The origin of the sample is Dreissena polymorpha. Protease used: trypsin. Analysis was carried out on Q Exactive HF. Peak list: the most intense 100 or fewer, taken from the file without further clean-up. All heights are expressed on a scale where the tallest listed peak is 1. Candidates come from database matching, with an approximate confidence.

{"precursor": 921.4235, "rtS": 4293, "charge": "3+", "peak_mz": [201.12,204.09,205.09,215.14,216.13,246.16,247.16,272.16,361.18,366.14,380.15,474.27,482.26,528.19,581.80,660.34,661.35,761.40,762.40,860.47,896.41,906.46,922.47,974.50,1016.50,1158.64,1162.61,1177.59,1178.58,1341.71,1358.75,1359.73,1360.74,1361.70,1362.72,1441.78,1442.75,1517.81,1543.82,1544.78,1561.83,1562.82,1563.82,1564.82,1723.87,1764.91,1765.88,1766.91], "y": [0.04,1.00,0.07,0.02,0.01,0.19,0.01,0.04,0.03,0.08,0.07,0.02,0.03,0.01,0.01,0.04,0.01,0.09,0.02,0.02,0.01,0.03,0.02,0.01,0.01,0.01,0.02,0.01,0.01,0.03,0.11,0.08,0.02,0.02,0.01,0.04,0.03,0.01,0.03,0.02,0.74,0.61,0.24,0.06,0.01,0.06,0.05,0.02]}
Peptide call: TVALNVTWIDAR plus an N-glycan near 1404 Da; its composition is open - fairly confident, 90%
Neutral mass: 2761.249 Da
Peak labels: 246.16 [y(2)]; 361.18 [y(3)]; 474.27 [y(4)]; 660.34 [y(5)]; 761.40 [y(6)]; 860.47 [y(7)]; 974.50 [y(8)]; 1158.64 [y(10)]; 201.12 [b(2)]; 272.16 [b(3)]; 482.26 [b(5)-NH3]; 204.09 [HexNAc oxonium]; 366.14 [HexHexNAc oxonium]; 1358.75 [Y0]; 1561.83 [Y1]; 1764.91 [Y2]; 205.09 [HexNAc oxonium M+1]; 247.16 [y(2) M+1]; 661.35 [y(5) M+1]; 762.40 [y(6) M+1]; 1562.82 [Y1 M+1]; 1563.82 [Y1 M+2]; 1564.82 [Y1 M+3]